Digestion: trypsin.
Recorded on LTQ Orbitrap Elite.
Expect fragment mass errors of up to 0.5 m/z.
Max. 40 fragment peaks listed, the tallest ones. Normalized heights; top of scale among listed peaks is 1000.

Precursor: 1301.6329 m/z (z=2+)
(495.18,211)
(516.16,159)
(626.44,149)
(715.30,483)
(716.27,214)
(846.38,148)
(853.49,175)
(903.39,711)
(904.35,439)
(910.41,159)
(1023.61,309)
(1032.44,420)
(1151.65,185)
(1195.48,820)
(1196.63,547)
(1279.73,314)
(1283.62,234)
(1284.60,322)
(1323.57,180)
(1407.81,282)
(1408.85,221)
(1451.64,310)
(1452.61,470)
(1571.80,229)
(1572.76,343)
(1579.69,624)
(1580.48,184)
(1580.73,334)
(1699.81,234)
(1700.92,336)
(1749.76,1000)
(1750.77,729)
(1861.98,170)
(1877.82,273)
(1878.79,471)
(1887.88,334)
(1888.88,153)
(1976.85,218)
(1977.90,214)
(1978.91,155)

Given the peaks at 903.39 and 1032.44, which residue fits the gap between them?
The distance between the peaks is 129.05, which fits the residue mass of glutamate (E), 129.04.

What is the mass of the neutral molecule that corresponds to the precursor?
It comes to 2601.251 Da, via (m/z − 1.00728) × 2.

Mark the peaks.
* 495.18 = y4+
* 715.30 = y6+
* 846.38 = y7+
* 903.39 = y8+
* 1032.44 = y9+
* 1195.48 = y10+
* 1323.57 = y11+
* 1451.64 = y12+
* 1579.69 = y13+
* 1749.76 = y15+
* 1877.82 = y16+
* 1976.85 = y17+
* 626.44 = b6+
* 853.49 = b8+
* 910.41 = b9+
* 1023.61 = b10+
* 1151.65 = b11+
* 1279.73 = b12+
* 1407.81 = b13+
* 1699.81 = b15+
* 1887.88 = b17+
* 716.27 = y6+ M+1
* 904.35 = y8+ M+1
* 1196.63 = y10+ M+1
* 1408.85 = b13+ M+1
* 1750.77 = y15+ M+1
* 1888.88 = b17+ M+1
* 1977.90 = y17+ M+1

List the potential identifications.
* AVLDQVVQGLQQQYEGMGYYNAK (confidence 0.99)

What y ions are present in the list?
y4, y6, y7, y8, y9, y10, y11, y12, y13, y15, y16 and y17.